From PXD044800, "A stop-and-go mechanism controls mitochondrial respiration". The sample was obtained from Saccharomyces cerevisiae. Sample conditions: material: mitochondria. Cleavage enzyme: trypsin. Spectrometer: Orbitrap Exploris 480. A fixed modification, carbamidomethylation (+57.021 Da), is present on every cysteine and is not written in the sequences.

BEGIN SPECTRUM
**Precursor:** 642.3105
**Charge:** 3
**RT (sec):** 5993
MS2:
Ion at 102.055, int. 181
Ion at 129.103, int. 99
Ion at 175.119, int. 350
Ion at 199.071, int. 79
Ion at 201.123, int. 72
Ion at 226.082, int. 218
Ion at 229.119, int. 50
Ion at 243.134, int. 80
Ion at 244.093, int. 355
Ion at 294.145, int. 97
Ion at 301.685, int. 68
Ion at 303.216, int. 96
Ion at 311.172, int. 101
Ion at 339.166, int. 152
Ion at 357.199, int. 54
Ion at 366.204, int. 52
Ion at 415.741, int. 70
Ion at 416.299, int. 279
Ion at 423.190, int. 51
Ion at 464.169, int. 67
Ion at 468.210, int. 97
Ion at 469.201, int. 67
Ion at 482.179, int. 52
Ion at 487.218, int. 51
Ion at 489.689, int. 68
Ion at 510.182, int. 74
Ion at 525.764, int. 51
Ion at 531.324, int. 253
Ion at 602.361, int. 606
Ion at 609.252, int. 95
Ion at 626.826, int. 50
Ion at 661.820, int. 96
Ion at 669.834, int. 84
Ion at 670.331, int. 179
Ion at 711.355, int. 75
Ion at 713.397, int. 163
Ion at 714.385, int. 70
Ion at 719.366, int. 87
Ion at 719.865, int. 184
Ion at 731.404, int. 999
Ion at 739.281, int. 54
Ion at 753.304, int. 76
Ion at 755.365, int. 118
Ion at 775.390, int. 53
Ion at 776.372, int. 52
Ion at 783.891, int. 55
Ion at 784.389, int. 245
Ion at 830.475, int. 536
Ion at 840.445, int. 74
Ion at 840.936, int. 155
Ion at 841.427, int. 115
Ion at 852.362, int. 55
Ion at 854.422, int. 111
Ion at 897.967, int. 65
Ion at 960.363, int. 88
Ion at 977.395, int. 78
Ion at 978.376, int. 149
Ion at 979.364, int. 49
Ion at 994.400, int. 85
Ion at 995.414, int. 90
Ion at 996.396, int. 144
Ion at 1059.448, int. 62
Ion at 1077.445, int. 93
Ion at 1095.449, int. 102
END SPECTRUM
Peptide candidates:
#1 ENLEVSGENVVEADLKR plus an aluminium ion in place of three protons (+23.958 Da), site not determined | 90%
Taxon: Saccharomyces cerevisiae; Neutral mass: 1923.910 Da
Assigned peaks:
y1 175.12
y2 303.22
y3 416.30
y4 531.32
y5 602.36
y5^2 301.69
y6 731.40
y6^2 366.20
y7 830.48
y7^2 415.74
y15^2 841.43
b2 244.09
b4 510.18
b5 609.25
b7 753.30
b9 996.40
b10 1095.45
y6-H2O 713.40
y6-NH3 714.39
y6-H2O^2 357.20
y14-NH3^2 776.37
b2-H2O 226.08
b3-H2O 339.17
b9-H2O 978.38
b9-NH3 979.36
b10-H2O 1077.45
a1 102.06
internal VE-CO 201.12
internal VE 229.12